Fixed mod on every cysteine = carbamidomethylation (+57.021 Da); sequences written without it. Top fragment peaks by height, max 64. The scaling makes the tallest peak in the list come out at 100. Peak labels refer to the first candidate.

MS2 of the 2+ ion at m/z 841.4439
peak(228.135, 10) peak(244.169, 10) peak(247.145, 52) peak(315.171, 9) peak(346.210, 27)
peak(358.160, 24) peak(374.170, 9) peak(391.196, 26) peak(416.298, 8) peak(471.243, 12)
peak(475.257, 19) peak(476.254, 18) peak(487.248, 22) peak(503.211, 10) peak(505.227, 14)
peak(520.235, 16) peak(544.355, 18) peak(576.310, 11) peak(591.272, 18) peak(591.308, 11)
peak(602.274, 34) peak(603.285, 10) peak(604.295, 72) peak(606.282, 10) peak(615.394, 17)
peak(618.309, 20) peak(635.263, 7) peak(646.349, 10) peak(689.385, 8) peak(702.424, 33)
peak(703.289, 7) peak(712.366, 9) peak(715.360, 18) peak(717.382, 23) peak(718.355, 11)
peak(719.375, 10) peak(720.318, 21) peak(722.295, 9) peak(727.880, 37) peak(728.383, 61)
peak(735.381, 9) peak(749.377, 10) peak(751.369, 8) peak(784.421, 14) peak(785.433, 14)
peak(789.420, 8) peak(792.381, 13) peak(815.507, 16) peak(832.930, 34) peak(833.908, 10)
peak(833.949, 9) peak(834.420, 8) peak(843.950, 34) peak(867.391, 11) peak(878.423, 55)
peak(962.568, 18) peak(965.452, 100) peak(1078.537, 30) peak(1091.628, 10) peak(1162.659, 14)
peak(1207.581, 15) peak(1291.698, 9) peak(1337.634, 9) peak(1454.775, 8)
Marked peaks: y3 +LKR = 416.298, y4 +Q = 544.355, y5 +A = 615.394, y6 +S = 702.424, y7 +L = 815.507, y8 +F = 962.568, y9 +E = 1091.628, y10 +A = 1162.659, y11 +E = 1291.698, y11^2 = 646.349, y12 +Y = 1454.775, y12^2 = 727.880, y13^2 +L = 784.421, b2 +NL = 228.135, b3 +Y = 391.196, b4 +E = 520.235, b5 +A = 591.272, b6 +E = 720.318, b7 +F = 867.391, y12-NH3^2 = 719.375, b3-NH3 = 374.170, b4-NH3 = 503.211, b6-NH3 = 703.289, precursor-NH3^2 = 832.930, y12^2+i = 728.383
Plausible peptides:
* NLYEAEFLSAQLKR (50%)
* NLYEAEFLSAQIKR (50%)
These differ only by I and L, which have the same mass.

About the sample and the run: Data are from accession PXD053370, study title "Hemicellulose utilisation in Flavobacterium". Biological source: Flavobacterium sp. F52. Whole-cell proteomics of Flavobacterium strains grown on xyloglucan versus glucose as sole carbon source to identify the machinery for xyloglucan utilisation. Triplicate cultures were compared by label-free quantification, revealing an induced polysaccharide utilisation locus (XyGUL). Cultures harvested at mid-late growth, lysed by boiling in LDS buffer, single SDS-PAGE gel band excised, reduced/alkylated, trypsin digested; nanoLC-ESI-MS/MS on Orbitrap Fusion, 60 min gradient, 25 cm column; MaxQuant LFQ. Sample details: material: whole cells; medium: minimal A medium with glucose. Protease: trypsin. Instrument | Orbitrap Fusion.